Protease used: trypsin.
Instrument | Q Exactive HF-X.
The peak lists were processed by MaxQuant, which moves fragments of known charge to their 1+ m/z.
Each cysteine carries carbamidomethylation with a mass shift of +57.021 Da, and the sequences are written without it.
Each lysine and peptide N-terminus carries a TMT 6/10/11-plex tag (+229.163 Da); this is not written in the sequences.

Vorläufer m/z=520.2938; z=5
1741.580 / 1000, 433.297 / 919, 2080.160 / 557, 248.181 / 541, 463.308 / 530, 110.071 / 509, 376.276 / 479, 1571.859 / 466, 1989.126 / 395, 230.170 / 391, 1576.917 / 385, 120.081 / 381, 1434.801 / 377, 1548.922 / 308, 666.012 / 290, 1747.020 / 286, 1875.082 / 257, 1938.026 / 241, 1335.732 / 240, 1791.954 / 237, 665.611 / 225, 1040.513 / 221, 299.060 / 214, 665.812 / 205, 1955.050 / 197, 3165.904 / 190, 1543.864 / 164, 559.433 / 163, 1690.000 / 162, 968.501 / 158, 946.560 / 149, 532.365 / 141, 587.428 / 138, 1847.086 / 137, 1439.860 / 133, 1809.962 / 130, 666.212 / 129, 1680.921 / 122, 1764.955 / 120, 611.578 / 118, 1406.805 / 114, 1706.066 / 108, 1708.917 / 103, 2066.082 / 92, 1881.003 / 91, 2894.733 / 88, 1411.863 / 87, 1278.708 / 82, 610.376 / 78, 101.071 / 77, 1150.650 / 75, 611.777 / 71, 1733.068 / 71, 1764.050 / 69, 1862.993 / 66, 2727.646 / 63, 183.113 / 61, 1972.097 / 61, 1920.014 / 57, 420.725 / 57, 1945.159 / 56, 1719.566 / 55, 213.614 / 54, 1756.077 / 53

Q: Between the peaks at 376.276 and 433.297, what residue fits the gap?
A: Gap 57.021: glycine (G), residue mass 57.021.

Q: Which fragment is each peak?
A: 376.276 y(1) +K | 433.297 y(2) +G | 532.365 y(3) +V | 946.560 b(4) | 1150.650 b(6) +FG | 1278.708 b(7) +Q | 1335.732 b(8) +G | 1434.801 b(9) +V | 1571.859 b(10) +H | 1708.917 b(11) +H | 1809.962 b(12) +T | 1881.003 b(13) +A | 1938.026 b(14) +G | 2066.082 b(15) +Q | 1791.954 b(12)-18 | 1862.993 b(13)-18 | 1920.014 b(14)-18 | 1406.805 a(9) | 1543.864 a(10) | 1680.921 a(11) | 101.071 immonium Q | 110.071 immonium H | 120.081 immonium F | 230.170 cleaved tag

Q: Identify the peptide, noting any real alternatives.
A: ETEKFGQGVHHTAGQVGK (99%)

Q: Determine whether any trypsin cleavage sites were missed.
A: Missed sites: 1, after K4.

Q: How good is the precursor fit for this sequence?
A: The deviation from the calculated m/z of 520.2939 is -0.2 ppm.

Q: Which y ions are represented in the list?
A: y1, y2 and y3.